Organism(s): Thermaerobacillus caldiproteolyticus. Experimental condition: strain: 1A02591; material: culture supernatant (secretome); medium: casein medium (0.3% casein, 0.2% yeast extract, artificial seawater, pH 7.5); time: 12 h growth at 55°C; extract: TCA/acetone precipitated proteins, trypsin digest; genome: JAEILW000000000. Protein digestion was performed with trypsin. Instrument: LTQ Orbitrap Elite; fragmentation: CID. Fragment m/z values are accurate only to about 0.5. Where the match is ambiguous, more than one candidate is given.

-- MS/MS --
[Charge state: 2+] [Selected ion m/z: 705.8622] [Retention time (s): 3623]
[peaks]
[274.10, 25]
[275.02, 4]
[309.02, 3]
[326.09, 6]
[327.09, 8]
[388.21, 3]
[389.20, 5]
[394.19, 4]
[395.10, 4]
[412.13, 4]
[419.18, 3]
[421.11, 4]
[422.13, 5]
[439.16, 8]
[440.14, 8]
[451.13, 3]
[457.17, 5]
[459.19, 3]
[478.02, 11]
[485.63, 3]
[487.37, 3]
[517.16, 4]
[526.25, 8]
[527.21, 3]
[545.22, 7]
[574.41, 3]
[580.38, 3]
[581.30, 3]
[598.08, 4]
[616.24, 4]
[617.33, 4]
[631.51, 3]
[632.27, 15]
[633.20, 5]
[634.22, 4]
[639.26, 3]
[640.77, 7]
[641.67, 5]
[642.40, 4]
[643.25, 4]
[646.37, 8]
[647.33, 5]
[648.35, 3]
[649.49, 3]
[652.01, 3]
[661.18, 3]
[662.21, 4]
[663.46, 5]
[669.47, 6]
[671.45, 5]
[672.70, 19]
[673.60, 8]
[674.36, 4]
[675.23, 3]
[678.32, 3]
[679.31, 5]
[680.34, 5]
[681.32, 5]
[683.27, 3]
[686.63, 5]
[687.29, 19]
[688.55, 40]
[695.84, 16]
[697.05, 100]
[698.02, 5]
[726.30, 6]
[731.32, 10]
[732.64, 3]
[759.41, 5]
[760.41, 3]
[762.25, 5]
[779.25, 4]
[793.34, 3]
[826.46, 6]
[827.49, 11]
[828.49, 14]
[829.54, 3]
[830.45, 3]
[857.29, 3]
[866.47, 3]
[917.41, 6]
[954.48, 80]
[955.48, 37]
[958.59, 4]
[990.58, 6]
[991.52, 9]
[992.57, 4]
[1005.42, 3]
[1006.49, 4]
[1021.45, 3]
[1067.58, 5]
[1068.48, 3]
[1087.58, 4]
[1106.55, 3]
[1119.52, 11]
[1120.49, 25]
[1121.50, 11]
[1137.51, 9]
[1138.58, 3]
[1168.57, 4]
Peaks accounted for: y2 at 274.10, b3-18 at 326.09, b3-17 at 327.09, y3 at 389.20, b4-18 at 439.16, b4 at 457.17, y8^2 at 478.02, y5 at 639.26, precursor-18^2 at 697.05, y6 at 726.30, y8 at 954.48, y8+i at 955.48, b9-17 at 1005.42, y9 at 1067.58, y9+i at 1068.48, b10-18 at 1119.52, b10-17 at 1120.49, b10-17+i at 1121.50, b10 at 1137.51, b10+i at 1138.58, y10 at 1168.57
Sequence: QNTLPMSLHDVR (confidence 99%)
Modified residues: none
Mass error: +0.9 ppm
Bonds covered: 7 of 11
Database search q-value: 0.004
Observed mass: 1409.710 Da
Order taken from the database: Q1-N2, P5-M6, L8-H9, V11-R12